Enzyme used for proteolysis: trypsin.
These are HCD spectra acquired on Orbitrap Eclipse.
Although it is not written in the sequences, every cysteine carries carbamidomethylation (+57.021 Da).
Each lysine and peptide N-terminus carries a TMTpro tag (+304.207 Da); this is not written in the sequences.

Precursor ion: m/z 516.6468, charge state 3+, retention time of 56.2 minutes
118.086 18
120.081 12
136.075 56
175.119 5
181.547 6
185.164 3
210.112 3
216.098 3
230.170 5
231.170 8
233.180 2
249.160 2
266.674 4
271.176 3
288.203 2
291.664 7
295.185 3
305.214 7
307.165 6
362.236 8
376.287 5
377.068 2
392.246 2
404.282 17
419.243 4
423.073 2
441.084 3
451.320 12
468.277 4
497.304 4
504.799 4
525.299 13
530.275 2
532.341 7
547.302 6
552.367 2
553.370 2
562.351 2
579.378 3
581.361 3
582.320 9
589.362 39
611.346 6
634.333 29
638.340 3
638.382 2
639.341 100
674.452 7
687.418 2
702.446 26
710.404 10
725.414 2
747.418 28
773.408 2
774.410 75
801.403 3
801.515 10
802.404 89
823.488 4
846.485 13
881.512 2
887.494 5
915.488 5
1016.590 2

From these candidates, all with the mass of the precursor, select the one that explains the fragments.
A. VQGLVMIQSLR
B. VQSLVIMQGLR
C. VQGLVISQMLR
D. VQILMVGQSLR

Option: C; peptide: VQGLVISQMLR. For the b and y ions, the match counts are 10 for A, 5 for B, 13 for C and 5 for D.

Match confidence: near certain
Assignments:
- y1, 175.119
- y2-NH3, 271.176
- y2, 288.203
- whole tag, 305.214
- a1, 376.287
- b1, 404.282
- y3, 419.243
- y4-NH3, 530.275
- b2, 532.341
- y4, 547.302
- b3, 589.362
- y5, 634.333
- a4, 674.452
- b4, 702.446
- y6, 747.418
- b5, 801.515
- y7, 846.485
- y9, 1016.590